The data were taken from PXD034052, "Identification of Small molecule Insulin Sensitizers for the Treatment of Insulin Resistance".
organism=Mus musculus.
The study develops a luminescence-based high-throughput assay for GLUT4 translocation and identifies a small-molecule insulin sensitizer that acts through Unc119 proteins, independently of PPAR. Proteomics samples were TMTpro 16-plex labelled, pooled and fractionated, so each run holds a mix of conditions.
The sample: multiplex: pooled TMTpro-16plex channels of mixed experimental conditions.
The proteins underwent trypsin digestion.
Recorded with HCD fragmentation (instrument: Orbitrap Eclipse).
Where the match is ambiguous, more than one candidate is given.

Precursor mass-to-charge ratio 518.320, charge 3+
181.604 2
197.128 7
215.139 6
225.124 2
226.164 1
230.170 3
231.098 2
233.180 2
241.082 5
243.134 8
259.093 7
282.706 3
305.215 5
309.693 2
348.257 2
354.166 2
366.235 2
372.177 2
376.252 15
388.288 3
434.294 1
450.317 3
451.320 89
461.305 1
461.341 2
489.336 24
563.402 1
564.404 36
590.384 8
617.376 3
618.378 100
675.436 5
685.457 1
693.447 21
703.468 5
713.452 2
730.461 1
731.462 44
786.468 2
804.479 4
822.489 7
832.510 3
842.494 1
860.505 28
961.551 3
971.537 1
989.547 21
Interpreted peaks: 215.139 -> internal LE-CO | 225.124 -> internal LE-H2O | 226.164 -> y1^2 | 231.098 -> internal EE-CO | 241.082 -> internal EE-H2O | 243.134 -> internal LE | 259.093 -> internal EE | 282.706 -> y2^2 | 305.215 -> whole tag | 348.257 -> a1 | 354.166 -> internal ELE-H2O | 372.177 -> internal ELE | 376.252 -> b1 | 434.294 -> y1-NH3 | 451.320 -> y1 | 461.341 -> a2 | 489.336 -> b2 | 564.404 -> y2 | 590.384 -> a3 | 618.378 -> b3 | 675.436 -> y3-H2O | 693.447 -> y3 | 703.468 -> a4 | 713.452 -> b4-H2O | 731.462 -> b4 | 804.479 -> y4-H2O | 822.489 -> y4 | 832.510 -> a5 | 842.494 -> b5-H2O | 860.505 -> b5 | 961.551 -> a6 | 971.537 -> b6-H2O | 989.547 -> b6
Likeliest peptide: (tmtpro)-ALELEELK(tmtpro)
Assignment confidence: 99%
Molecular formula: C58[13C]14H123N11[15N]4O21 | Calculated monoisotopic mass: 1551.9369 Da | Intensity explained: 93% | Bond coverage: 7 of 7 | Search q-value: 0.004 | Source protein: Caldesmon 1 (Cald1, E9QA15) | Position in protein: 538-545 | Termini: one end was not made by the enzyme